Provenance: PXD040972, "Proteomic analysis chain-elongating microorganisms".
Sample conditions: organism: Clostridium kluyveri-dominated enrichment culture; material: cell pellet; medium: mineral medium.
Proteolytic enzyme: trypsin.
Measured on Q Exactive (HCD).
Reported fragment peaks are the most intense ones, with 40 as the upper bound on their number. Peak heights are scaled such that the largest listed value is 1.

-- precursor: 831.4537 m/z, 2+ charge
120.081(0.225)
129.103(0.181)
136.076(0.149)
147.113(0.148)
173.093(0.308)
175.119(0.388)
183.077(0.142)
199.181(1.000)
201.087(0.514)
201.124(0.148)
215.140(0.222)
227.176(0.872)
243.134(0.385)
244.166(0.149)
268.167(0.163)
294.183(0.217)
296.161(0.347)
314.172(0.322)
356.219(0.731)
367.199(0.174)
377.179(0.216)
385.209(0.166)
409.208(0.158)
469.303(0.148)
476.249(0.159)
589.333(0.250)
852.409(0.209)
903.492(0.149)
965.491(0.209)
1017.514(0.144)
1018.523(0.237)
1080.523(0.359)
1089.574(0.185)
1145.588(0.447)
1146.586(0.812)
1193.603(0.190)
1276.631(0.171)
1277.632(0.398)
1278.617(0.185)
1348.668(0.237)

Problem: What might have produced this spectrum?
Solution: ILELLDINSLEDFK
ID confidence: almost certain, 99%

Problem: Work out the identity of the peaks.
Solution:
199.181: a2
227.176: b2
356.219: b3
1080.523: y9
120.081: immonium F
294.183: y2
852.409: y7
965.491: y8
1193.603: y10
129.103: y1-18
409.208: y3
147.113: y1
469.303: b4
Looks chimeric with: EALAMGADEAILVSDR/2 at m/z 830.91, with y1 175.119, b2 201.087, b3 314.172, y3 377.179, b4 385.209, y4 476.249, y5 589.333, y11 1145.588, y12 1276.631